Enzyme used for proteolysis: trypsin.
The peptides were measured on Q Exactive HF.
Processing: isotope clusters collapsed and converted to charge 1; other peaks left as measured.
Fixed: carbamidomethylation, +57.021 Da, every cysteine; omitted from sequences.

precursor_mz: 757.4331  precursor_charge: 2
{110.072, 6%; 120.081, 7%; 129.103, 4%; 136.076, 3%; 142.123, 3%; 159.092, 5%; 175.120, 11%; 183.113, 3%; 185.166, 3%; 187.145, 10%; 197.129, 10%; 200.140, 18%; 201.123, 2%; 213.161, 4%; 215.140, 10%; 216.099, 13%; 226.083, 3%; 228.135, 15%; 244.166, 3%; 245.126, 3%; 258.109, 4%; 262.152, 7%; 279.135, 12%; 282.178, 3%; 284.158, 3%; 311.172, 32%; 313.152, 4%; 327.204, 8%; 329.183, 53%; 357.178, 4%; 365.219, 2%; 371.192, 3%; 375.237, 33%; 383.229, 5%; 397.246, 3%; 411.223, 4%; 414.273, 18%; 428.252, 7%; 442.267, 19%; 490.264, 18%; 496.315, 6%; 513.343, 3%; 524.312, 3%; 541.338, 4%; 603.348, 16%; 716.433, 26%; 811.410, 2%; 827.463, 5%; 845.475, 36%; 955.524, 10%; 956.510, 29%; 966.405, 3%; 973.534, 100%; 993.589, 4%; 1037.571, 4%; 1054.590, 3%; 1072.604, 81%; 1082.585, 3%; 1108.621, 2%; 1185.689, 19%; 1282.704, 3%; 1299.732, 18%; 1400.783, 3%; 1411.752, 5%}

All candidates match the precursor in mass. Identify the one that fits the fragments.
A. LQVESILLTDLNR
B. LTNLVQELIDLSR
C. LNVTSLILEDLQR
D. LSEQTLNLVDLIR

The answer is B.

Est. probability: 0.99
What each peak is: 175.120 y1, 183.113 int. LS-H2O, 185.166 int. LV-CO, 187.145 a2, 197.129 b2-H2O, 200.140 int. NL-CO, 201.123 int. LS, 213.161 int. LV, 215.140 b2, 216.099 int. TN, 228.135 int. NL, 245.126 y2-NH3, 258.109 int. QE, 262.152 y2, 311.172 b3-H2O, 327.204 int. NLV, 329.183 b3, 357.178 int. VQE, 371.192 int. QEL, 375.237 y3, 414.273 a4, 428.252 int. TNLV, 442.267 b4, 490.264 y4, 513.343 a5, 524.312 b5-NH3, 541.338 b5, 603.348 y5, 716.433 y6, 827.463 y7-H2O, 845.475 y7, 955.524 y8-H2O, 956.510 y8-NH3, 973.534 y8, 1054.590 y9-H2O, 1072.604 y9, 1185.689 y10, 1282.704 y11-NH3, 1299.732 y11, 1400.783 y12